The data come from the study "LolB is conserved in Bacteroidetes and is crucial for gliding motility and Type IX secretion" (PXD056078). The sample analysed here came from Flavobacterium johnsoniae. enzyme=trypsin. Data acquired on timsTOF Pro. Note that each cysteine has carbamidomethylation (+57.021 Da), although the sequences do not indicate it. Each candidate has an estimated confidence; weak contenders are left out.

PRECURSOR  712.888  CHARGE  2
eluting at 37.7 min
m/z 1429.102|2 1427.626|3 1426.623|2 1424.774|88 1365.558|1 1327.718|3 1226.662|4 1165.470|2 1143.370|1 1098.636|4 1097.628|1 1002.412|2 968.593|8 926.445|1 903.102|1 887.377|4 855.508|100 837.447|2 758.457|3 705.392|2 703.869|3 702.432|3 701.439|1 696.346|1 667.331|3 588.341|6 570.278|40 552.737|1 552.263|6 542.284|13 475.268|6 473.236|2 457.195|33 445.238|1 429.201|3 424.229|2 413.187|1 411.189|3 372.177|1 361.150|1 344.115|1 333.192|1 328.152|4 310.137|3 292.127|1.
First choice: PTEEIPGLIAAGTR (almost certain)
Chemical formula: C62H105N17O21
Matched intensity: 88%
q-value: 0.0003
Protein: TonB-linked outer membrane protein, SusC/RagA family (SAMN05444388_102376, A0A1M5J463)
Protein positions: 256-269
Protein's organism: Flavobacterium johnsoniae
Measured neutral mass: 1423.761 Da
Termini: one end was not made by the enzyme
Order not fixed by the main ion series: G12-R14
Peak identities: y3+ +GTR = 333.19; y5+ +AA = 475.27; y6+ +I = 588.34; y7+ +L = 701.44; y8+ +G = 758.46; y9+ +P = 855.51; y10+ +I = 968.59; y11+ +E = 1097.63; y12+ +E = 1226.66; y13+ +T = 1327.72; b3+ +PTE = 328.15; b4+ +E = 457.20; b5+ +I = 570.28; b6+ +P = 667.33; b8+ +GL = 837.45; b3-H2O+ = 310.14; b5-H2O+ = 552.26; a4+ = 429.20; a5+ = 542.28; parent+ = 1424.77; int. EEI = 372.18